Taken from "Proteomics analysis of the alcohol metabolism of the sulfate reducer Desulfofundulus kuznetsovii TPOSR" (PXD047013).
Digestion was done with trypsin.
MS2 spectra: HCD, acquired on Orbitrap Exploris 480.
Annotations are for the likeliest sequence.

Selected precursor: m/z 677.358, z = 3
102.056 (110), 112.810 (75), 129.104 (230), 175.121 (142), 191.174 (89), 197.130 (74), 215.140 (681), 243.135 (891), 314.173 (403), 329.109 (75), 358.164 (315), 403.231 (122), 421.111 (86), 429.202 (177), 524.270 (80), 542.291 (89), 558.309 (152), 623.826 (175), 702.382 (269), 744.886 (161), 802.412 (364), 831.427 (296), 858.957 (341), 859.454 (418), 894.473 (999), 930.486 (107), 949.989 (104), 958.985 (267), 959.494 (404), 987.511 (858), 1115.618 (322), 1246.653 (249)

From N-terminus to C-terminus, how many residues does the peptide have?
Length: 18 residues.

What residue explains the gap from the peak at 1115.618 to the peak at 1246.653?
The gap equals 131.035 and corresponds to methionine (M), which has a residue mass of 131.040.

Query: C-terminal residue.
Arginine, written R.

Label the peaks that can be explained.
{"175.121": "y1 +R", "403.231": "y3 +VE", "702.382": "y6 +GEL", "831.427": "y7 +E", "930.486": "y8 +V", "987.511": "y9 +G", "1115.618": "y10 +K", "558.309": "y10^2", "1246.653": "y11 +M", "623.826": "y11^2", "744.886": "y13^2 +EI", "802.412": "y14^2 +D", "858.957": "y15^2 +L", "894.473": "y16^2 +A", "958.985": "y17^2 +E", "243.135": "b2 +LE", "314.173": "b3 +A", "542.291": "b5 +LD", "949.989": "y17-18^2", "524.270": "b5-18", "215.140": "a2", "358.164": "internal LDE", "429.202": "internal EALD", "102.056": "imm E", "859.454": "y15^2 13C", "959.494": "y17^2 13C"}

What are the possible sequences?
  LEALDEIMKGVEGELVER (almost certain, 99%)

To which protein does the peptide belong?
N-methylhydantoinase A/oxoprolinase/acetone carboxylase, beta subunit (SAMN02745219_00450, A0A1M6BMS4, Desulfofundulus thermosubterraneus), residues 39 to 56.

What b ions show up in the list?
b2, b3 and b5.

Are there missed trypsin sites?
The missed-cleavage count is 1, with no cut after K9.